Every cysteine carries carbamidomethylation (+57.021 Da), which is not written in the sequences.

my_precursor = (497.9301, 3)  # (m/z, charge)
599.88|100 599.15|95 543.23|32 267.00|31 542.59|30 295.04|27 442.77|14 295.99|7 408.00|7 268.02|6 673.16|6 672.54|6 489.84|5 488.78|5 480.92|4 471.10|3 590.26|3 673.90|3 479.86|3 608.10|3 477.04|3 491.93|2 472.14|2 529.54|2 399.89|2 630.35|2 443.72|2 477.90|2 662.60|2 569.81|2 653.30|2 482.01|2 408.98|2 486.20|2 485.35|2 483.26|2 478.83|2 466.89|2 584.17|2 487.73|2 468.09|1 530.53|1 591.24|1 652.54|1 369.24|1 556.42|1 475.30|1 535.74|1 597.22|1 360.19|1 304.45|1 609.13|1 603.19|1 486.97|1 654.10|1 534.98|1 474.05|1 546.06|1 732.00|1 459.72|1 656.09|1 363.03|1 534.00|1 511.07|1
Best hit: FFISLFEHPAQR 99%
Modified residues: none
Molecular formula: C72H102N18O17
Calculated mass: 1490.7670 Da
Precursor mass error: +1.0 ppm
Neutral mass: 1490.768 Da
Residues whose order the peaks leave open: S4-H8, P9-R12
Annotated peaks:
m/z 267.00: a2+
m/z 295.04: b2+
m/z 408.00: b3+
m/z 408.98: b3+ 13C
m/z 442.77: y7++ or b7++
m/z 471.10: y4+
m/z 477.04: b4-H2O+
m/z 543.23: y9++
m/z 599.15: y10++

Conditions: The proteins had been digested by trypsin. Method used for fragmentation: CID. The fragment scans are low resolution (about ±0.5 m/z).